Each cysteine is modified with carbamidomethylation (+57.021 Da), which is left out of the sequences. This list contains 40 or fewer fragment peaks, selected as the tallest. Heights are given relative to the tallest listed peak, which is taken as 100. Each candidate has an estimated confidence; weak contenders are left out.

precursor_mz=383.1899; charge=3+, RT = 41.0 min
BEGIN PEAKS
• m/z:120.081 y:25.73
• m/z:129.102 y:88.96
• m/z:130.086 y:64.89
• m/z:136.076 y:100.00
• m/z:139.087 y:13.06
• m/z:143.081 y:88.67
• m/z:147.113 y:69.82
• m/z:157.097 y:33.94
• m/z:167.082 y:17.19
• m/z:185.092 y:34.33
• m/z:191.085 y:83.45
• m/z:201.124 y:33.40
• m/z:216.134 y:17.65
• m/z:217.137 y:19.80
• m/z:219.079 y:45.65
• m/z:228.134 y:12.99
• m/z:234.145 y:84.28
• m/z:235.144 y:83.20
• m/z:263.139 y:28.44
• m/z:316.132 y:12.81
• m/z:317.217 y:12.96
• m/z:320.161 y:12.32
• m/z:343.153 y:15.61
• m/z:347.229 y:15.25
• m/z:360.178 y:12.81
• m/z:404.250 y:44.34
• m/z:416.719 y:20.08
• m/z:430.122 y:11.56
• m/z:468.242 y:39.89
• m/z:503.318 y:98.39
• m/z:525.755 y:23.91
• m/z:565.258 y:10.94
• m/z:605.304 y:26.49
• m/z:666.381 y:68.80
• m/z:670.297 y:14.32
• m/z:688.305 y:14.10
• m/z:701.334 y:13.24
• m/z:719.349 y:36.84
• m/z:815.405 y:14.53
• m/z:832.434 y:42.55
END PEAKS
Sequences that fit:
* PSMLNHSFSK (0.99)
Modified residues: none | Elemental formula: C50H78N14O15S | Monoisotopic mass: 1146.5492 Da | Precursor mass error: -1.1 ppm | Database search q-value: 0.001 | Order taken from the database: S7-F8
Peak assignments:
120.08  F immonium
129.10  y1-H2O
130.09  y1-NH3
147.11  y1
157.10  a2
167.08  b2-H2O
185.09  b2
216.13  y2-H2O
234.15  y2
316.13  b3
360.18  y6++
416.72  y7++
468.24  y4
525.76  y9++
605.30  y5
701.33  y6-H2O
719.35  y6
815.41  y7-NH3
832.43  y7

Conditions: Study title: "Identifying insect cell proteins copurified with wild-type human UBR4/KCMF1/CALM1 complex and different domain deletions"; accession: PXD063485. Organism: Trichoplusia ni. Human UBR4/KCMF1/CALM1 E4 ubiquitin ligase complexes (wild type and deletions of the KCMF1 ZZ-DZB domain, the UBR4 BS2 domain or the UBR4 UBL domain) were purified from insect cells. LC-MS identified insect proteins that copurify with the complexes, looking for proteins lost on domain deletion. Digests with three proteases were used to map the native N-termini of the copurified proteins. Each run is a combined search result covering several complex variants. Sample details: strain: High Five cells; material: purified recombinant human UBR4/KCMF1/CALM1 complex with copurified insect proteins; extract: HisTrap affinity and size-exclusion purification. Protein digestion was performed with trypsin. Fragmentation: HCD; instrument: Orbitrap Exploris 480.